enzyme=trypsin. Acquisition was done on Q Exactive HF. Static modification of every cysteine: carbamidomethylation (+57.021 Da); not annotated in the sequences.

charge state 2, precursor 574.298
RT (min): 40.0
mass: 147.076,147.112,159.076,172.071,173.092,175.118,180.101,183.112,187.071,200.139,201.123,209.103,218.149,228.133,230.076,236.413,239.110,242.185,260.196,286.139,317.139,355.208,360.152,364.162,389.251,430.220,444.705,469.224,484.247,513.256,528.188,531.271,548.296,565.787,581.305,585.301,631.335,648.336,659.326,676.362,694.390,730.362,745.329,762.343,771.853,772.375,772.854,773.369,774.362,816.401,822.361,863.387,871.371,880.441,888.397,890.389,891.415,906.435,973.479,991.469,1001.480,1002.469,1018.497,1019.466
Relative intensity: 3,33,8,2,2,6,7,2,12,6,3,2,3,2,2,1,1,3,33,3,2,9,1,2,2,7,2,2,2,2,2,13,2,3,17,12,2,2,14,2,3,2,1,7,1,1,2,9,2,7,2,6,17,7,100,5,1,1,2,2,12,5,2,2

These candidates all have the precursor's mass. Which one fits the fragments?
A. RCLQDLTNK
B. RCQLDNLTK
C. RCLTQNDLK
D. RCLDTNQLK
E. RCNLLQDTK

Choose C, RCLTQNDLK. In terms of matched b and y ions, the counts are 5 for A, 4 for B, 10 for C, 8 for D and 4 for E.

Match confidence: 99%
Assignments:
* 888.397 = b7
* 260.196 = y2
* 147.112 = y1
* 871.371 = b7-17
* 659.326 = b5
* 531.271 = b4
* 1001.480 = b8
* 773.369 = b6
* 430.220 = b3
* 565.787 = precursor-17^2+
* 242.185 = y2-18
* 513.256 = b4-18
* 230.076 = int. ND
* 317.139 = b2
* 631.335 = a5
* 444.705 = b7^2+
* 973.479 = y8-18